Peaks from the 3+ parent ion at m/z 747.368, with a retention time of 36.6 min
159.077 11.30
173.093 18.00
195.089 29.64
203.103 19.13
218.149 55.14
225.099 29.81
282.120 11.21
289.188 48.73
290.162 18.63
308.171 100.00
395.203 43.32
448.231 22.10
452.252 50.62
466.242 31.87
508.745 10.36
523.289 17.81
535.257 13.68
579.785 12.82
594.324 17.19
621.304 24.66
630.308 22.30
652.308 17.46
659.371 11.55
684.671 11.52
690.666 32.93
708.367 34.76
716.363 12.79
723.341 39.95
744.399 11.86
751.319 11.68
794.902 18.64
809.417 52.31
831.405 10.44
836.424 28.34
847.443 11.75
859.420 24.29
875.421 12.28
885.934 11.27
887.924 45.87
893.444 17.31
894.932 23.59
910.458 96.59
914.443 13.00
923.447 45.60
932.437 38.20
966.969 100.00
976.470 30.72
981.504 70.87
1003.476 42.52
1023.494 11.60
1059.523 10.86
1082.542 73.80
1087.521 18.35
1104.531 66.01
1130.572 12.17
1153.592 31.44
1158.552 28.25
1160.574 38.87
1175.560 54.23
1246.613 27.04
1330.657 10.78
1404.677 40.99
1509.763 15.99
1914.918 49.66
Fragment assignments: nothing assigned
Ranked matches: unidentified
Neutral mass: 2239.082 Da

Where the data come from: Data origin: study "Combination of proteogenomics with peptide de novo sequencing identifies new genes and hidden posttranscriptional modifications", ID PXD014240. Taxon: Sordaria macrospora. Sample details: strain: R19027 (wild type); genotype: wild type; genome: PRJNA391581; material: mycelium; time: 7 days; medium: BMM liquid medium; method: trypsin digestion, pH 8. Enzyme used for proteolysis: trypsin.